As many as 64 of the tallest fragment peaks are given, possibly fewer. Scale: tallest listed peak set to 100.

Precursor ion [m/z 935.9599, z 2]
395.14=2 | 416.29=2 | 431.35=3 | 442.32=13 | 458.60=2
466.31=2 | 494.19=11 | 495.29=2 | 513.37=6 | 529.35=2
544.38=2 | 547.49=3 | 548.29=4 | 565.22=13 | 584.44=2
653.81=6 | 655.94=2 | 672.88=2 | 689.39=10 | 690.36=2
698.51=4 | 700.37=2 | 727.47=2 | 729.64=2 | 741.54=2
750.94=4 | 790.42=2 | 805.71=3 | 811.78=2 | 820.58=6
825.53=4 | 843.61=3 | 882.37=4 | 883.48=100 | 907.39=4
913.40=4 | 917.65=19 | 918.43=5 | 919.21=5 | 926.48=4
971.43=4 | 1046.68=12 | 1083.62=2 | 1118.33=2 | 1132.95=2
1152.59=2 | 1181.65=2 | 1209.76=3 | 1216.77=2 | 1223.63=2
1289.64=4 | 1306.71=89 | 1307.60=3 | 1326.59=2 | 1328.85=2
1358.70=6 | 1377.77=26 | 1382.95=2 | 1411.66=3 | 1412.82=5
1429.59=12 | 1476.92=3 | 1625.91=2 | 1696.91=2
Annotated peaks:
- y4+, 442.32
- y5+, 513.37
- y6+, 584.44
- y7+, 698.51
- y9+, 883.48
- y10+, 1046.68
- y11+, 1209.76
- y12+, 1306.71
- y12++, 653.81
- y13+, 1377.77
- y13++, 689.39
- y14+, 1476.92
- y15++, 820.58
- b4+, 494.19
- b5+, 565.22
- b7+, 825.53
- b12+, 1358.70
- b13+, 1429.59
- b15+, 1625.91
- b16+, 1696.91
- y12-NH3+, 1289.64
- b5-H2O+, 547.49
- b5-NH3+, 548.29
- b13-H2O+, 1411.66
- b13-NH3+, 1412.82
- y12+ M+1, 1307.60
Proposed sequence: [Carbamidomethyl]-SSYVAPYYGQNAAPVAR
Probability correct: 70%

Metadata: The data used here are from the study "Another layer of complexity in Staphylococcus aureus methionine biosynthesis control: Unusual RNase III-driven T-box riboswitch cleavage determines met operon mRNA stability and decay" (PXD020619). The sample comes from Staphylococcus aureus subsp. aureus str. Newman. Conditions of this sample: strain: Newman; material: cells; medium: chemically defined medium without methionine; treatment: methionine addition after methionine deprivation; dose: 10 mM methionine. The digesting enzyme was trypsin. Fragments were measured at unit resolution, so match them within 0.5 m/z.